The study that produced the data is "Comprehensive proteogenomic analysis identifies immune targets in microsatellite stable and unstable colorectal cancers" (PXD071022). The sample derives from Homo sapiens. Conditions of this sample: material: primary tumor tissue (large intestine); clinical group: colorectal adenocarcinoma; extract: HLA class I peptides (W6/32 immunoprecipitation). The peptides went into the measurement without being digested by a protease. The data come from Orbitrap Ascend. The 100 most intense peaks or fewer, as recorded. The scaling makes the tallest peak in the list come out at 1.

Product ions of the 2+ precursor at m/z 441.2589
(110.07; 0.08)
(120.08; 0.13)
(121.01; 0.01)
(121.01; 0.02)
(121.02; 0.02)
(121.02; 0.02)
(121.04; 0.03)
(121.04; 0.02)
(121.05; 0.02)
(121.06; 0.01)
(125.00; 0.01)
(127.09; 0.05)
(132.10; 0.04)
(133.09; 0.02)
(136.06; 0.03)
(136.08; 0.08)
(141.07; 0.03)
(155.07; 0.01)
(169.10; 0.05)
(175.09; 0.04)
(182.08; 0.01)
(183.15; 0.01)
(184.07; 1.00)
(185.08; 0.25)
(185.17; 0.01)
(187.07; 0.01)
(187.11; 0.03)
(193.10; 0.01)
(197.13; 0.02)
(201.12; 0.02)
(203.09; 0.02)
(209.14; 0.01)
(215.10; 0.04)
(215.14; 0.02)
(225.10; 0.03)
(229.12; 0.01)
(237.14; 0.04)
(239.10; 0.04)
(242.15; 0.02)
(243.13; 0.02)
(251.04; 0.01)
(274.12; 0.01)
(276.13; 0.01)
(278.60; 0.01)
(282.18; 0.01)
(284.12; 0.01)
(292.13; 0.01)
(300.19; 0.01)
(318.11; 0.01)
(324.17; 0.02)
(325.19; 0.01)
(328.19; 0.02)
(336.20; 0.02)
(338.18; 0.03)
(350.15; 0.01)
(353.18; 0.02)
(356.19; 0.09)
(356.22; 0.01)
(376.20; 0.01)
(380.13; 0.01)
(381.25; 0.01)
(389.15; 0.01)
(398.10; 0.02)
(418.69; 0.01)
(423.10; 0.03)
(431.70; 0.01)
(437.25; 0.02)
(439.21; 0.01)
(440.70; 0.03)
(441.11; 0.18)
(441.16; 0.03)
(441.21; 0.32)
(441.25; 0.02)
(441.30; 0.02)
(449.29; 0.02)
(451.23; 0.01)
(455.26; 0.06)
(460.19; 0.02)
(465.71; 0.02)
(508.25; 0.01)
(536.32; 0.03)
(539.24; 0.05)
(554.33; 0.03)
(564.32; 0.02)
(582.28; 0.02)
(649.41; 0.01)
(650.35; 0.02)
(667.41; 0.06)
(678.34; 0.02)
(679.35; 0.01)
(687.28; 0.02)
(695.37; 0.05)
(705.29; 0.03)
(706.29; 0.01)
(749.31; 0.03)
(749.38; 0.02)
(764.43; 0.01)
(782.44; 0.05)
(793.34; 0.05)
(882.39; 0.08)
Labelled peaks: 110.07 = immonium H, 132.10 = y1, 187.11 = a2, 201.12 = y2-H2O, 215.10 = b2, 300.19 = a3, 324.17 = internal VHS, 328.19 = b3, 336.20 = internal VVH, 338.18 = y3-H2O, 356.19 = y3, 437.25 = y4-H2O, 449.29 = internal LVVH, 455.26 = y4, 536.32 = y5-H2O, 554.33 = y5, 649.41 = y6-H2O, 667.41 = y6, 764.43 = y7-H2O, 782.44 = y7
Suggested sequence: VDLVVHSL, 0.99
Modifications: none
Theoretical neutral mass: 880.5018 Da
Precursor error: +1.6 ppm
Intensity explained: 17%
Cleavages seen: 6 of 7
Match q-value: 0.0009
Source protein: Porphobilinogen deaminase (HMBS, P08397)
Residues: 90-97
Observed mass: 880.503 Da